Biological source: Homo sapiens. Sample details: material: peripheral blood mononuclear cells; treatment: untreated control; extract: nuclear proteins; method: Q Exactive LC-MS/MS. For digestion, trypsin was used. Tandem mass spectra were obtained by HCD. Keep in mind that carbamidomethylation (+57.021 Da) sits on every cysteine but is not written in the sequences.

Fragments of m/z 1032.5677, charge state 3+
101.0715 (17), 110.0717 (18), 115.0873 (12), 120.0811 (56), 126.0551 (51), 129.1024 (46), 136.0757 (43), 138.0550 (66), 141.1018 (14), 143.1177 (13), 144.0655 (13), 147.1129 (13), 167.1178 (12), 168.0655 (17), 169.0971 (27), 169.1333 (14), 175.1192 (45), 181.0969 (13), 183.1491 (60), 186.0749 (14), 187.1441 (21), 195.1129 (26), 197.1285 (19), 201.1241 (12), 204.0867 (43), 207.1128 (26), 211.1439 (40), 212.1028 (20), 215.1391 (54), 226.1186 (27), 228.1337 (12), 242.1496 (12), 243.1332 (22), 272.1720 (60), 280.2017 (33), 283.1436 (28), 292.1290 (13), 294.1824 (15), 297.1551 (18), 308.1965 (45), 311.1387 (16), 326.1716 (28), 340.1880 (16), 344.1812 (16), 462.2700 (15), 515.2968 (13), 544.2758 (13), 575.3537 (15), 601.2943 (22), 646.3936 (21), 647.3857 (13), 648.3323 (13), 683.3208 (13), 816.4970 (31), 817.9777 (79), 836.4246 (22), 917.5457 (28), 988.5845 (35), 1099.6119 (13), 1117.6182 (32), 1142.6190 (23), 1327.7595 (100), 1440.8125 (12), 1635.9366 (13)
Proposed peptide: ELTLEDLKITGTM(ox)PPLPLEATGLALSSLR [good]
PTMs: oxidation on M13; Formula: C137H235N33O45S; Calculated mass: 3094.6836 Da; Observed mass: 3094.681 Da; Residues whose order the peaks leave open: E1-L2, L4-M13, P14-L16, P17-L18, G22-L23, S26-L28
Annotated peaks: 1327.7595 y13 | 817.9777 y16²⁺ | 215.1391 a2 | 175.1192 y1 | 308.1965 int PPL | 988.5845 y10 | 1117.6182 y11 | 816.4970 y8 | 917.5457 y9 | 326.1716 b3-H2O | 243.1332 b2 | 646.3936 y6 | 340.1880 int PLE | 344.1812 b3 | 575.3537 y5 | 462.2700 y4 | 683.3208 b6-H2O | 1099.6119 y11-H2O | 242.1496 int GLA